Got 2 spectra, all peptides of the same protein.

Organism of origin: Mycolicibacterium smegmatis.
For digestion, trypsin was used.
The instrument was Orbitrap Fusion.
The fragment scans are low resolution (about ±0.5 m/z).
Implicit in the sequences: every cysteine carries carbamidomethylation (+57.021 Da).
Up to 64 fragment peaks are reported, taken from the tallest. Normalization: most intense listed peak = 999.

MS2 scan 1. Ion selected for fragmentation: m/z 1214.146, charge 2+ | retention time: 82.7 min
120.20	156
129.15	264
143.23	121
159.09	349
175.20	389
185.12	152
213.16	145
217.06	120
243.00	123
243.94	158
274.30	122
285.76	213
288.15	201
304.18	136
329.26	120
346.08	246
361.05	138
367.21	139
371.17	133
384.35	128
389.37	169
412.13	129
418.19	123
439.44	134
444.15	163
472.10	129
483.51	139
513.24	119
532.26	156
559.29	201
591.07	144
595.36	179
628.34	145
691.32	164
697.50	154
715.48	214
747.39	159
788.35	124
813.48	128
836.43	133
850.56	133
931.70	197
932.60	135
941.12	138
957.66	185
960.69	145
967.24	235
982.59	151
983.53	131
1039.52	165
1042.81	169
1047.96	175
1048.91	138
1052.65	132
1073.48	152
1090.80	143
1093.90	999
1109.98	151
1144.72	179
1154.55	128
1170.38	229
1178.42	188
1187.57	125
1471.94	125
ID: AGLPGSTEDKGAQAAAAALSTAVTLR - 0.99
Fragment matches: [(129.15, "b2+"), (175.20, "y1+"), (288.15, "y2+"), (389.37, "y3+"), (483.51, "b6+"), (559.29, "y5+"), (747.39, "y7+"), (931.70, "y9+"), (932.60, "y9+ isotope"), (1073.48, "y11+"), (1093.90, "y23++"), (1144.72, "y12+"), (1471.94, "y16+")]

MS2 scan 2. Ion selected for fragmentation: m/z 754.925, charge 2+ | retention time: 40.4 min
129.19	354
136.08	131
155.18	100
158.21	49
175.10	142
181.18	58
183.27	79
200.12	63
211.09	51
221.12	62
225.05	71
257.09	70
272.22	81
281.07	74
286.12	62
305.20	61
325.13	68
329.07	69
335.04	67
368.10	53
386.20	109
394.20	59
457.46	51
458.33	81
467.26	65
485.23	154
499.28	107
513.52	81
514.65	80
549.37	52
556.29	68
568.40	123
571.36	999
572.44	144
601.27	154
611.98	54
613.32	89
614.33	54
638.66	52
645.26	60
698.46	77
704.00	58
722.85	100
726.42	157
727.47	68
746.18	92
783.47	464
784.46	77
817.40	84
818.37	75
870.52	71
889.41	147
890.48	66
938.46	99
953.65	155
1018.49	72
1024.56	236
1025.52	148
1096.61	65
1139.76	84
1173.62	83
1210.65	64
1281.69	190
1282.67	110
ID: KVAADAGIPDPTVVR - 0.99
Fragment matches: [(175.10, "y1+"), (200.12, "a2+"), (211.09, "b2-NH3+"), (257.09, "y2-NH3+"), (281.07, "b3-H2O+"), (467.26, "b5-H2O+"), (485.23, "b5+"), (556.29, "b6+"), (571.36, "y5+"), (572.44, "y5+ isotope"), (613.32, "b7+"), (698.46, "a8+"), (726.42, "b8+"), (727.47, "b8+ isotope"), (746.18, "p-H2O++"), (783.47, "y7+"), (784.46, "y7+ isotope"), (938.46, "b10+"), (953.65, "y9+"), (1018.49, "b11-NH3+"), (1024.56, "y10+"), (1025.52, "y10+ isotope"), (1139.76, "y11+"), (1210.65, "y12+"), (1281.69, "y13+"), (1282.67, "y13+ isotope")]

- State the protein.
  6,7-dimethyl-8-ribityllumazine synthase (ribH, I7FD83).

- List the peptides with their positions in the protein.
  KVAADAGIPDPTVVR (40-54), AGLPGSTEDKGAQAAAAALSTAVTLR (128-153).

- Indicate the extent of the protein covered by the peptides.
  Coverage = 41/158 residues = 26%.